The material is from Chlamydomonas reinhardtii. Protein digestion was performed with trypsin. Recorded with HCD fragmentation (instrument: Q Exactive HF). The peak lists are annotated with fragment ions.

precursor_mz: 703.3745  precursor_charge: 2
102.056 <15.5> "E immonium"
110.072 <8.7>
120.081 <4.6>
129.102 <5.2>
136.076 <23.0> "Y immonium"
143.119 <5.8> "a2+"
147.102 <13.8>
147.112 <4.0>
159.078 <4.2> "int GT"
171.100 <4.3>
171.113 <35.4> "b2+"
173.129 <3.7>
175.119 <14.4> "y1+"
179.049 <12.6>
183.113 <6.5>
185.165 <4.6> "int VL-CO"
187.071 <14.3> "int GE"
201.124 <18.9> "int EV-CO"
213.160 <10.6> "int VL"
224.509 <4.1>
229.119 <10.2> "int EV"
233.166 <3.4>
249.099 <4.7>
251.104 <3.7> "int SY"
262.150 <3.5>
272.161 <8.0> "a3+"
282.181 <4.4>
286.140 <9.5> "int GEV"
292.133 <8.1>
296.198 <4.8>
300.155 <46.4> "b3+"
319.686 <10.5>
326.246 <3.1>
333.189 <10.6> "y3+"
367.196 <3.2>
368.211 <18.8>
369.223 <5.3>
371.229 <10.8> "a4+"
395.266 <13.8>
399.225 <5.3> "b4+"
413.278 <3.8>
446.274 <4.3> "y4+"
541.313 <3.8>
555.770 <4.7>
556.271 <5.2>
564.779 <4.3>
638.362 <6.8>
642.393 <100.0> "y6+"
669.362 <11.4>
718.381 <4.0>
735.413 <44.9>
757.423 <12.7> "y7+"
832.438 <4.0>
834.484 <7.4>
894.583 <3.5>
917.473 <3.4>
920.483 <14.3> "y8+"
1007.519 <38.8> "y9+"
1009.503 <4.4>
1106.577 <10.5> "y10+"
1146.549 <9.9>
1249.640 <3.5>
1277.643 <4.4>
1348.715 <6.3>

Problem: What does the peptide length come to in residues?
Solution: A total of 13 residues.

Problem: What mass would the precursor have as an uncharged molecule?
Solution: Computed: 1404.734 Da. Method: (m/z − 1.00728) × 2.

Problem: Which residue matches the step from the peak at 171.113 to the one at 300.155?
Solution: A residue mass of 129.043, that of glutamate (E), matches the observed gap of 129.042.

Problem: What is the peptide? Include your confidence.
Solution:
- LGEVSYDPVLGTR, confident